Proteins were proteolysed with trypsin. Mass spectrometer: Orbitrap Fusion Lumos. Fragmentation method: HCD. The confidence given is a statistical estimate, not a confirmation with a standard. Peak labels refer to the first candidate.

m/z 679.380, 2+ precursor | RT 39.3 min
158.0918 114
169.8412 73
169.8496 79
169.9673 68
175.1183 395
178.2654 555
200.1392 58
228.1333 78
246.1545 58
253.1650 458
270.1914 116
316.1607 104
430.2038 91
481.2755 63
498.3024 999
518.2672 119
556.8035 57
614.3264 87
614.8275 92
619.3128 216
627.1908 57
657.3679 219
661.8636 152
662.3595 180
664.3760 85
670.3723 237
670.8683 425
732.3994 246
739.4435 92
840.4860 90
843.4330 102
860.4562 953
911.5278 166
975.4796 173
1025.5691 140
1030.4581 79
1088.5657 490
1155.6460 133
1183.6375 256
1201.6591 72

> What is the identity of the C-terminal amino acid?
Arginine, written R.

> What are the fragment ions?
- 175.1183: y1
- 246.1545: y2
- 518.2672: y5
- 619.3128: y6
- 732.3994: y7
- 860.4562: y8
- 975.4796: y9
- 1088.5657: y10
- 270.1914: b2
- 498.3024: b4
- 739.4435: b6
- 840.4860: b7
- 911.5278: b8
- 1025.5691: b9
- 556.8035: b10²⁺
- 1183.6375: b11
- 158.0918: y1-NH3
- 316.1607: y3-NH3
- 430.2038: y4-NH3
- 843.4330: y8-NH3
- 614.3264: y11-NH3²⁺
- 253.1650: b2-NH3
- 481.2755: b4-NH3
- 1155.6460: a11
- 670.3723: prec-H2O²⁺
- 670.8683: prec-NH3²⁺
- 614.8275: y11-NH3²⁺+i

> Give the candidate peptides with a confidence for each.
LRLDQLTANSAR (prob. 99%)